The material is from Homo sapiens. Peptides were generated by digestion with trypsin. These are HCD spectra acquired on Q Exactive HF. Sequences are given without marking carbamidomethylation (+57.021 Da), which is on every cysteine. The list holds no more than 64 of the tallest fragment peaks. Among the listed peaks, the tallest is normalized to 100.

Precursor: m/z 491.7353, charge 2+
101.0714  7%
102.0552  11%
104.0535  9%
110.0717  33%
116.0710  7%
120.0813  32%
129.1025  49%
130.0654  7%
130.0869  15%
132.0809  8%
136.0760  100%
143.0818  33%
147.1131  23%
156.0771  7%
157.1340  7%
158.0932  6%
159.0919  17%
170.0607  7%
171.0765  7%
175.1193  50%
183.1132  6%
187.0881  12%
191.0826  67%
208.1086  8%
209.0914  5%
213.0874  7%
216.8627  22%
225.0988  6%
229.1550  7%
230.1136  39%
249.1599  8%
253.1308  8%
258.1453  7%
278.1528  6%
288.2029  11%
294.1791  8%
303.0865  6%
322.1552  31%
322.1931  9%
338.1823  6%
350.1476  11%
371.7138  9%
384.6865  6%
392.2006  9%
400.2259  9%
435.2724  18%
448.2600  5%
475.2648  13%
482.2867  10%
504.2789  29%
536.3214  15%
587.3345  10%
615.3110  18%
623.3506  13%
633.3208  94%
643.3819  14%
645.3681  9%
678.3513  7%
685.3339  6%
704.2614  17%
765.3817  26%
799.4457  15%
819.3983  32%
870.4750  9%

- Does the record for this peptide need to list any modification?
  None to report.

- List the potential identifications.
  {"YWETVER": "98%"}

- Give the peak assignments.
  175.1193 is y1 | 504.2789 is y4 | 633.3208 is y5 | 819.3983 is y6 | 350.1476 is b2 | 158.0932 is y1-NH3 | 615.3110 is y5-H2O | 322.1552 is a2 | 102.0552 is imm(E) | 136.0760 is imm(Y) | 159.0919 is imm(W)

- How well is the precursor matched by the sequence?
  Calc. m/z 491.7351, error +0.5 ppm.

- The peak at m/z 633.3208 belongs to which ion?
  At m/z 633.3208 the ion is y5, which denotes the last 5 residues (ETVER), charge 1+.

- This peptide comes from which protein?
  Acetyl-coenzyme A synthetase 2-like, mitochondrial (ACSS1, Q9NUB1), residues 372 to 378.